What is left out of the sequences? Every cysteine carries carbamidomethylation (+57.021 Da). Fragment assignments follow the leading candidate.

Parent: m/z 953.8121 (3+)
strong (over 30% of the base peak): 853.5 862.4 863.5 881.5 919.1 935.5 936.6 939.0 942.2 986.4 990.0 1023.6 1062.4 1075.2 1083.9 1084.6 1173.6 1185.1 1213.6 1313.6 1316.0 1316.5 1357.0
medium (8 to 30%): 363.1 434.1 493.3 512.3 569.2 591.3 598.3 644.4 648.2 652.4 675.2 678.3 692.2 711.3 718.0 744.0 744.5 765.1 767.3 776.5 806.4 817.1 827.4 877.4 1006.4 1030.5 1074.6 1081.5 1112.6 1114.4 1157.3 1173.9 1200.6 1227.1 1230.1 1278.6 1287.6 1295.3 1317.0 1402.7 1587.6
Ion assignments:
y3 +ESK	363.1
y4 +A	434.1
y8	881.5
y10 +AA	1023.6
y10 2+	512.3
y19 2+	986.4
y22 2+ +LNF	1173.6
y23 2+ +I	1230.1
y24 2+ +D	1287.6
b15 2+	827.4
b16 2+ +A	862.4
b17 2+ +I	919.1
b19 2+ +AA	990.0
b22 2+ +YQV	1185.1
b23 2+ +G	1213.6
b25 2+ +AE	1313.6
b26 2+ +S	1357.0
y10-NH3	1006.4
y24-H2O 2+	1278.6
Putative IDs:
1. GDLDILNFALNAEHQ(+0.98)AIAAYQVGAESK 50%
2. GDLDILNFALN(+0.98)AEHQAIAAYQVGAESK 30%
3. GDLDILN(+0.98)FALNAEHQAIAAYQVGAESK 10%
Protein's organism: Acidithiobacillus caldus

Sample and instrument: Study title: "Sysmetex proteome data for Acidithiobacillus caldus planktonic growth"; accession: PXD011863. The sample was obtained from Acidithiobacillus caldus. The sample: material: planktonic cells. Enzyme: trypsin. What were the spectra measured on? LTQ Orbitrap Elite. Fragment tolerance: 0.5 m/z.